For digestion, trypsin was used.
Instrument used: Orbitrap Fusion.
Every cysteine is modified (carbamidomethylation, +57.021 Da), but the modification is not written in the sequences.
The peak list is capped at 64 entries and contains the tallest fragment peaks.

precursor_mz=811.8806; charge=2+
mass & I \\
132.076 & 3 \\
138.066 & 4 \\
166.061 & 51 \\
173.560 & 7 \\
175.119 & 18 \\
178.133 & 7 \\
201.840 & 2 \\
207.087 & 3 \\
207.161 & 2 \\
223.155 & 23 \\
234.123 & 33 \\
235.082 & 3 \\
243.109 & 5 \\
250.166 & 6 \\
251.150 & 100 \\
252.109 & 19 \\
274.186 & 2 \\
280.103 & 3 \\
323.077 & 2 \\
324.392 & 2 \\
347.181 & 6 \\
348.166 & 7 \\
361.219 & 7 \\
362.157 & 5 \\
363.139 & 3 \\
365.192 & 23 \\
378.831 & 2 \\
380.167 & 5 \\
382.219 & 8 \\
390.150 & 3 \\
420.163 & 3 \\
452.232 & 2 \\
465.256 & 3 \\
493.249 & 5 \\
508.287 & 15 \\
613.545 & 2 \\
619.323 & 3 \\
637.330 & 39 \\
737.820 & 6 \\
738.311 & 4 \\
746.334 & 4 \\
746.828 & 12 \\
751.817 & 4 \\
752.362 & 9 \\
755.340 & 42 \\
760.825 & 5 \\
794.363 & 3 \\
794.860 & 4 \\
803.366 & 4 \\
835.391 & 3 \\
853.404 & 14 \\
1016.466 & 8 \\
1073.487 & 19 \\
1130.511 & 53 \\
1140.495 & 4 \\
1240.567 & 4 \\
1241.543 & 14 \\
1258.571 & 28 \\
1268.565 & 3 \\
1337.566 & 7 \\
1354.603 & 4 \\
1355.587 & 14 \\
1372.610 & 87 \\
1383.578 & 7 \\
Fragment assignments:
251.150,b2
1372.610,y12
1130.511,y10
755.340,y13^2
637.330,y5
1258.571,y11
223.155,a2
365.192,b3
252.109,HN internal
1073.487,y9
175.119,y1
508.287,y4
1355.587,y12-17
853.404,y7
1241.543,y11-17
746.828,y13-17^2
752.362,y6
1016.466,y8
361.219,y3
348.166,b3-17
347.181,b3-18
243.109,NQ internal
380.167,HNQ internal
493.249,b4
1354.603,y12-18
803.366,prec-17^2
1240.567,y11-18
746.334,y13-18^2
619.323,y5-18
835.391,y7-18
465.256,a4
274.186,y2
Best match: IHNQGGYTDEFSVR
Confidence: 0.99
Modified residues: none; Elemental formula: C70H103N21O24; Calculated mass: 1621.7485 Da; Precursor mass error: -1.1 ppm; Matched intensity: 75%; Cleavages seen: 13 of 13; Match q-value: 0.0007; Precursor neutral mass: 1621.747 Da; Residues whose order the peaks leave open: none